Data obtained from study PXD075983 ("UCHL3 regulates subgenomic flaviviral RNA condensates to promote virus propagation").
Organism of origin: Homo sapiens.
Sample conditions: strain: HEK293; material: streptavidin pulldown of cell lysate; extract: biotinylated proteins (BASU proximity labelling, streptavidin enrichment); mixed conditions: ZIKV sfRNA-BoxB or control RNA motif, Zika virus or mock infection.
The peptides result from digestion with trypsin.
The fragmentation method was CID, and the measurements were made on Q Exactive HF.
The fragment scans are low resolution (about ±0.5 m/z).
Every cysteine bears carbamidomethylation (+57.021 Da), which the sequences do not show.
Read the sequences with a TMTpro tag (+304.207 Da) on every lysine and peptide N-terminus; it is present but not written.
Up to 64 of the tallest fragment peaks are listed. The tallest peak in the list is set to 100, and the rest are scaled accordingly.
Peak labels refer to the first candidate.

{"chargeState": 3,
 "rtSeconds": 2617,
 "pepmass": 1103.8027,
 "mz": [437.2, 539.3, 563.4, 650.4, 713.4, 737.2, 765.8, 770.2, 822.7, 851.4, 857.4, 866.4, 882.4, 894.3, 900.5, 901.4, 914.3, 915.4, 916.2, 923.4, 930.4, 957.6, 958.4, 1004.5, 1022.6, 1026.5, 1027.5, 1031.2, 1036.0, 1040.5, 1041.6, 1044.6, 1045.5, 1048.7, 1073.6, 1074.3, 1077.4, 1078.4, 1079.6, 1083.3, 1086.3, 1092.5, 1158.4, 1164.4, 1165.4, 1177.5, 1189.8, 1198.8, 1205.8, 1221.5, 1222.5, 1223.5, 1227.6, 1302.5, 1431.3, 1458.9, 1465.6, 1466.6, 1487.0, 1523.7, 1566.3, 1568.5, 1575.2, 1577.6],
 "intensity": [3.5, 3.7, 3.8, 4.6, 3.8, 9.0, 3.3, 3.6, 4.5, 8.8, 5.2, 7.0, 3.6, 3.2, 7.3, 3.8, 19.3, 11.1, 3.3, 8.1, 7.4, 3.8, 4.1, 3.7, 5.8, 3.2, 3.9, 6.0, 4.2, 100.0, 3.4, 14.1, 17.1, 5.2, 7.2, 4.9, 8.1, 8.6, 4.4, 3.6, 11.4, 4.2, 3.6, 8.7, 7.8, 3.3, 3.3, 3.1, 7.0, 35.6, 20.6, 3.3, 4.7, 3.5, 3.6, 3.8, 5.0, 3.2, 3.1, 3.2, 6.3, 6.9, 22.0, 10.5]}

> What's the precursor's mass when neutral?
M = (m/z − 1.00728) × 3 = 3308.386 Da.

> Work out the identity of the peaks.
1221.5: y13; 1222.5: y13 iso1; 914.3: y10; 1044.6: b9; 915.4: y10 iso1; 737.2: b6 or y26 3+; 1164.4: y12; 1077.4: y11; 923.4: y22 2+; 1165.4: y12 iso1; 900.5: b7; 857.4: y9; 1465.6: b14; 650.4: b5; 901.4: b7 iso1; 563.4: b4; 713.4: y7; 1004.5: y23 2+; 770.2: y8; 1431.3: y34 2+; 1158.4: b11; 1302.5: b13; 1466.6: b14 iso1; 894.3: y21 2+

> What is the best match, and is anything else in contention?
GSGGSSYGSGGGSYGSGGGGGGHGSYGSGSSSGGYR
Certainty: confident

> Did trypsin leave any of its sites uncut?
Count: 0.

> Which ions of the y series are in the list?
y7, y8, y9, y10, y11, y12, y13, y21, y22, y23 and y34.

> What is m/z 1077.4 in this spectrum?
Assignment for m/z 1077.4: y11, i.e. the last 11 residues (YGSGSSSGGYR), charge 1+.